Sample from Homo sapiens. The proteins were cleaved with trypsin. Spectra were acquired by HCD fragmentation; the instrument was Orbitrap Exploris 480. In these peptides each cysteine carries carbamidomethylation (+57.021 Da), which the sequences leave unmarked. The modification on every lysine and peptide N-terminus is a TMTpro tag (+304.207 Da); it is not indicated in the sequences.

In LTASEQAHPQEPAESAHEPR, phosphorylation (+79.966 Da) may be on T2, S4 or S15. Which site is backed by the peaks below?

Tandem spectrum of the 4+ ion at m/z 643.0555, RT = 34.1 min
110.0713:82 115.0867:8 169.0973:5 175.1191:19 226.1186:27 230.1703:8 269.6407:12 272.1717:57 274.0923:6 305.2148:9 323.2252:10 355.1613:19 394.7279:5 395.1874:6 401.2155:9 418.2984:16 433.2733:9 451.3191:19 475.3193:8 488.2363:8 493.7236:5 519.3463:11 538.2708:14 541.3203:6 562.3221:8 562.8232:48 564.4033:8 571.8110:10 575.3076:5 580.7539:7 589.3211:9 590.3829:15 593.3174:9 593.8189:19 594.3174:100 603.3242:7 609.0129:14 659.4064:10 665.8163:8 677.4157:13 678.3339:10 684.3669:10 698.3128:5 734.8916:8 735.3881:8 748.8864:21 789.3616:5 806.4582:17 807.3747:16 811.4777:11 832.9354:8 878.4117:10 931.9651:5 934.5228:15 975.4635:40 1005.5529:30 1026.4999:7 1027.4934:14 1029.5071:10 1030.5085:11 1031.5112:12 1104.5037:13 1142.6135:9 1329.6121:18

b11(2+) at 748.8864, b5 at 806.4582 and b7 at 1005.5529 can be matched with the modification on S15, but not with it on S4. Ion evidence (b11(2+) at 748.8864, b5 at 806.4582 and b7 at 1005.5529) fits S15, not T2. Modification site S15, peptide LTASEQAHPQEPAES[Phospho]AHEPR.

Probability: 99%
Fragment assignments: 175.1191 y1; 272.1717 y2; 401.2155 y3; 538.2708 y4; 269.6407 y4(2+); 418.2984 b1; 519.3463 b2; 590.3829 b3; 677.4157 b4; 806.4582 b5; 934.5228 b6; 1005.5529 b7; 1142.6135 b8; 571.8110 b8(2+); 684.3669 b10(2+); 748.8864 b11(2+); 832.9354 b13(2+); 678.3339 y6-H3PO4; 807.3747 y7-H3PO4; 878.4117 y8-H3PO4; 975.4635 y9-H3PO4; 488.2363 y9-H3PO4(2+); 1104.5037 y10-H3PO4; 1329.6121 y12-H3PO4; 659.4064 b4-H2O; 931.9651 b15-H3PO4(2+); 169.0973 PA internal; 226.1186 PQ internal; 355.1613 PQE internal; 110.0713 imm H; 305.2148 cleaved tag